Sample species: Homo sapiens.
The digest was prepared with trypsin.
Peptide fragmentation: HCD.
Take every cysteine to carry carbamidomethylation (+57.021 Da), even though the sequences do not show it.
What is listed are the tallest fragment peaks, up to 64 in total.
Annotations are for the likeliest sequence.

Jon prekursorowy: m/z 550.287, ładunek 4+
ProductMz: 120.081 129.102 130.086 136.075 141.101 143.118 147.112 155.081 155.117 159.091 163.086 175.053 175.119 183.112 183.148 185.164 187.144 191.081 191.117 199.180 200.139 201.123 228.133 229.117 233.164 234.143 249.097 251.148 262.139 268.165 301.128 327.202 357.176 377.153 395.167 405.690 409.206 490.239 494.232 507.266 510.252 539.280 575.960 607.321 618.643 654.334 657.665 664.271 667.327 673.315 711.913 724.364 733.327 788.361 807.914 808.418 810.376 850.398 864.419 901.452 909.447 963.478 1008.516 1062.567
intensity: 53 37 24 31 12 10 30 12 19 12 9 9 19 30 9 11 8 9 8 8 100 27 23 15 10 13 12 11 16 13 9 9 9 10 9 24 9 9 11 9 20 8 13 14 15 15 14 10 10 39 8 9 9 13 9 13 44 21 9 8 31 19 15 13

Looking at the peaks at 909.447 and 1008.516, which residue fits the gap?
Subtraction gives 99.069, which matches the residue mass of valine (V) (99.068).

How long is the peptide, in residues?
The peptide has 18 residues.

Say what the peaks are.
200.139: a2
120.081: Imm-F
810.376: y6
673.315: y5
129.102: y1-H2O
136.075: Imm-Y
909.447: y7
147.112: y1
201.123: internal VE-CO
130.086: y1-NH3
405.690: y6(2+)
228.133: b2
510.252: y4
262.139: y2
1008.516: y8
229.117: internal VE
657.665: y16(3+)
808.418: y13(2+) iso1
494.232: internal VEQH
251.148: internal HI
377.153: internal EQH-H2O
357.176: internal VEQ
395.167: internal EQH
807.914: y13(2+)
409.206: y3
507.266: internal QHIQ
301.128: internal HY
327.202: b3

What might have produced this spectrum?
{"NLVEQHIQDIVVHYTFN(deam)K": 0.99}

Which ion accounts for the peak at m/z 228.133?
Peak at m/z 228.133, assigned b2: the first 2 residues (NL), charge 1+.

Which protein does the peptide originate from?
Dolichyl-diphosphooligosaccharide--protein glycosyltransferase subunit 1 (RPN1, P04843), residues 415 to 432.

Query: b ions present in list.
b2 and b3.